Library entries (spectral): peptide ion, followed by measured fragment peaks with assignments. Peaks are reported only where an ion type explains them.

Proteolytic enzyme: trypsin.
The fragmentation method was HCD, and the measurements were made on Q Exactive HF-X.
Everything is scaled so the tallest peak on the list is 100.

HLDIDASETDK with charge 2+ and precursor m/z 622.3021
110.073/84 [imm. H],
129.104/97 [y1-H2O],
130.088/55 [y1-NH3],
147.115/100 [y1],
223.158/52 [a2],
251.153/60 [b2],
262.144/14 [y2],
344.147/14 [internal DID],
363.192/15 [y3],
366.180/12 [b3],
613.300/42 [precursor-H2O++],
650.307/15 [y6],
765.333/10 [y7],
878.423/13 [y8],
993.450/60 [y9],
1106.536/34 [y10]
Conf.: firm

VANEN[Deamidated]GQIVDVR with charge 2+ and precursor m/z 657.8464
102.056/3 [imm. E],
143.120/29 [a2],
158.094/3 [y1-NH3],
171.115/32 [b2],
175.121/17 [y1],
186.090/12 [internal AN],
216.101/19 [internal NE-CO],
226.085/14 [internal NE-H2O],
244.096/26 [internal NE],
257.164/2 [a3],
274.191/100 [y2],
285.160/26 [b3],
301.119/3 [internal N[Deamidated]GQ],
315.135/8 [internal ANE],
386.209/6 [a4],
389.220/34 [y3],
397.177/2 [b4-NH3],
414.203/13 [b4],
488.289/33 [y4],
512.205/3 [b5-NH3],
515.768/5 [y9++],
563.782/3 [y10-H2O++],
572.791/7 [y10++],
601.375/27 [y5],
729.436/13 [y6],
786.457/32 [y7],
810.374/3 [b8-NH3],
883.482/5 [y8-H2O],
884.461/7 [y8-NH3],
901.485/96 [y8],
1012.519/7 [y9-H2O],
1030.530/26 [y9],
1127.550/7 [y10-NH3],
1144.573/22 [y10],
1198.591/5 [y11-NH3],
1215.615/8 [y11]
Conf.: firm

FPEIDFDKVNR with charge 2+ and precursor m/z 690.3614
102.057/7 [imm. E],
120.082/29 [imm. F],
175.121/10 [y1],
199.110/10 [internal PE-CO],
217.136/27 [a2],
227.105/30 [internal PE],
245.132/23 [b2],
289.166/6 [y2],
340.191/9 [internal PEI],
346.181/3 [a3],
374.176/30 [b3],
388.236/6 [y3],
389.719/2 [y6++],
447.234/4 [y7++],
455.219/8 [internal PEID],
459.267/8 [a4],
487.262/6 [b4],
503.776/13 [y8++],
516.332/24 [y4],
559.293/8 [y9-H2O++],
568.298/11 [y9++],
602.290/8 [b5],
607.819/3 [y10-H2O++],
608.316/4 [y10-NH3++],
616.825/100 [y10++],
631.360/11 [y5],
681.356/7 [precursor-H2O++],
717.321/3 [internal PEIDFD],
778.430/21 [y6],
864.385/3 [b7],
876.435/3 [y7-NH3],
893.458/40 [y7],
1006.544/28 [y8],
1117.576/3 [y9-H2O],
1135.588/28 [y9],
1232.642/5 [y10]
Conf.: firm

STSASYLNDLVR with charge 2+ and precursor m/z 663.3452
131.083/12 [internal SA-CO],
136.077/15 [imm. Y],
159.079/15 [internal SA],
161.094/34 [a2],
171.079/30 [b2-H2O],
175.121/28 [y1],
189.089/40 [b2],
223.111/8 [internal SY-CO],
228.101/8 [internal SAS-H2O],
246.112/9 [internal SAS],
251.106/6 [internal SY],
258.112/54 [b3-H2O],
274.191/7 [y2],
276.122/7 [b3],
329.150/26 [b4-H2O],
347.163/5 [b4],
387.279/19 [y3],
416.184/6 [b5-H2O],
434.192/4 [b5],
502.307/11 [y4],
560.299/11 [y10-H2O++],
616.349/50 [y5],
729.434/72 [y6],
892.500/58 [y7],
979.533/100 [y8],
1050.570/37 [y9],
1119.590/5 [y10-H2O],
1137.604/52 [y10]
Conf.: firm